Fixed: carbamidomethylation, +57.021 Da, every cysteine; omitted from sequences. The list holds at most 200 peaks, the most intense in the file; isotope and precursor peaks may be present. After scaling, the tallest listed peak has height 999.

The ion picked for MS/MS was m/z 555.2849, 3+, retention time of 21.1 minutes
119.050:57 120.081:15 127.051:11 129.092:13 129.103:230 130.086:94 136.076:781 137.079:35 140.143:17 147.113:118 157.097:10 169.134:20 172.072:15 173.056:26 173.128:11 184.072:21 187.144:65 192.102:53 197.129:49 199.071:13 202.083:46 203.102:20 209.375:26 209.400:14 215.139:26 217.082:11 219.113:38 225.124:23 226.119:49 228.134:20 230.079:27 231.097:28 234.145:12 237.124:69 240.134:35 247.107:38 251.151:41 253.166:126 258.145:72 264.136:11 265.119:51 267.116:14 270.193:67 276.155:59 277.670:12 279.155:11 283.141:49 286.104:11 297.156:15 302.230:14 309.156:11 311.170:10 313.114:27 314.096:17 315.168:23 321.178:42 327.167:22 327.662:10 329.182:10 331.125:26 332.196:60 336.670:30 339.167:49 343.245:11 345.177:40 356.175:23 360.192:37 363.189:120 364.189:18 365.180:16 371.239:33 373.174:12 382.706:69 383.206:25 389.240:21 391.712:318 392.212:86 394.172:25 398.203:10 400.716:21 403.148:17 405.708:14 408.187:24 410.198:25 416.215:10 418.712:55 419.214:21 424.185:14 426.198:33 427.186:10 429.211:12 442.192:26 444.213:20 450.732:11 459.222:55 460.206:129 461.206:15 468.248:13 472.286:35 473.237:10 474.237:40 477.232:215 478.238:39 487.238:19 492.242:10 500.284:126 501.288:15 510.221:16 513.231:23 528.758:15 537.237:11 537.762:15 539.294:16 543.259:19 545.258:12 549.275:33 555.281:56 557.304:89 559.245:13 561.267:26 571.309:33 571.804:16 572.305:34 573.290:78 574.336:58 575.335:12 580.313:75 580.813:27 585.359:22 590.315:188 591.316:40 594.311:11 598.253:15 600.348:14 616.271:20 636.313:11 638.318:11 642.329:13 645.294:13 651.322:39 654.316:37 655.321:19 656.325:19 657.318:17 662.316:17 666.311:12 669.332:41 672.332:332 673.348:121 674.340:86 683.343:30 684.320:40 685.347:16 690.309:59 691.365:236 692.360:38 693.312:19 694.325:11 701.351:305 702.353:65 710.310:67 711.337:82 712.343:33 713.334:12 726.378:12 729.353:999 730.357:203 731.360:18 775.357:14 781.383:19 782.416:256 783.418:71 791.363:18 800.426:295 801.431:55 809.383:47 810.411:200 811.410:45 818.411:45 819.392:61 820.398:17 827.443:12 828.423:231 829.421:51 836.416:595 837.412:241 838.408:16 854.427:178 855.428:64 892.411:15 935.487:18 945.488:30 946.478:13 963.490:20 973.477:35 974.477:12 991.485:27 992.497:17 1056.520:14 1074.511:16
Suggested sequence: LRTEGDGVYT(-18.01)LNSEK - good, 85%
Monoisotopic mass: 1662.8213 Da | Error: +6.9 ppm | Matched intensity: 66% | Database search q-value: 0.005 | Neutral mass: 1662.833 Da | Order not fixed by the main ion series: L1-R2
Annotation: 129.103 -> y1-H2O+ | 130.086 -> y1-NH3+ | 136.076 -> imm(Y) | 137.079 -> imm(Y) isotope | 147.113 -> y1+ | 157.097 -> int(GV) | 169.134 -> int(T(-18.01)L-CO) | 173.056 -> int(GD) | 184.072 -> int(NS-H2O) | 197.129 -> int(T(-18.01)L) | 199.071 -> int(SE-H2O) | 202.083 -> int(NS) | 203.102 -> int(TE-CO) | 217.082 -> int(SE) | 219.113 -> int(YT(-18.01)-CO) | 228.134 -> int(LN) | 230.079 -> int(GDG) | 231.097 -> int(TE) | 247.107 -> int(YT(-18.01)) | 253.166 -> b2-NH3+ | 258.145 -> y2-H2O+ | 270.193 -> b2+ | 276.155 -> y2+ | 279.155 -> b5++ | 297.156 -> int(LNS-H2O) | 311.170 -> int(T(-18.01)LN) | 313.114 -> int(NSE-H2O) | 315.168 -> int(LNS) | 327.662 -> b6-H2O++ | 331.125 -> int(NSE) | 336.670 -> b6++ | 343.245 -> a3+ | 345.177 -> y3-H2O+ | 356.175 -> b7-H2O++ | 360.192 -> int(YT(-18.01)L) | 363.189 -> y3+ | 364.189 -> y3+ isotope | 365.180 -> b7++ | 371.239 -> b3+ | 398.203 -> int(T(-18.01)LNS) | 403.148 -> int(TEGD) | 405.708 -> b8-H2O++ | 410.198 -> y7-NH3++ | 418.712 -> y7++ | 419.214 -> y7++ isotope | 459.222 -> y4-H2O+ | 460.206 -> y4-NH3+ | 461.206 -> y4-NH3+ isotope | 468.248 -> y8++ | 472.286 -> a4+ | 474.237 -> int(YT(-18.01)LN) | 477.232 -> y4+ | 478.238 -> y4+ isotope | 487.238 -> b9-H2O++ | 500.284 -> b4+ | 501.288 -> b4+ isotope | 528.758 -> b10-H2O++ | 537.762 -> b10++ | 539.294 -> b5-H2O+ | 549.275 -> parent-H2O+++ | 555.281 -> parent+++ | 557.304 -> b5+ | 572.305 -> y5-H2O+ | 573.290 -> y5-NH3+ | 590.315 -> y5+ | 591.316 -> y5+ isotope | 594.311 -> b11++ | 642.329 -> b12-H2O++ | 651.322 -> b12++ | 654.316 -> b6-H2O+ | 655.321 -> b6-H2O+ isotope | 656.325 -> y6-NH3+ | 672.332 -> b6+ | 673.348 -> y6+ | 711.337 -> b7-H2O+ | 712.343 -> b7-H2O+ isotope | 729.353 -> b7+ | 730.357 -> b7+ isotope | 731.360 -> b7+ 2nd isotope | 800.426 -> a8+ | 801.431 -> a8+ isotope | 810.411 -> b8-H2O+ | 811.410 -> b8-H2O+ isotope | 818.411 -> y7-H2O+ | 819.392 -> y7-NH3+ | 820.398 -> y7-NH3+ isotope | 828.423 -> b8+ | 829.421 -> b8+ isotope | 836.416 -> y7+ | 837.412 -> y7+ isotope | 838.408 -> y7+ 2nd isotope | 935.487 -> y8+ | 963.490 -> a9+ | 973.477 -> b9-H2O+ | 974.477 -> b9-H2O+ isotope | 991.485 -> b9+ | 992.497 -> b9+ isotope | 1056.520 -> b10-H2O+

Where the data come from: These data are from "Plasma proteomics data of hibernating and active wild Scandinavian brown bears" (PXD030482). The biological material was derived from Ursus arctos arctos. Conditions of this sample: material: blood plasma (EDTA); extract: 50K MWCO filter permeate. Enzymatic digestion was performed using trypsin. Acquisition: HCD on Q Exactive HF.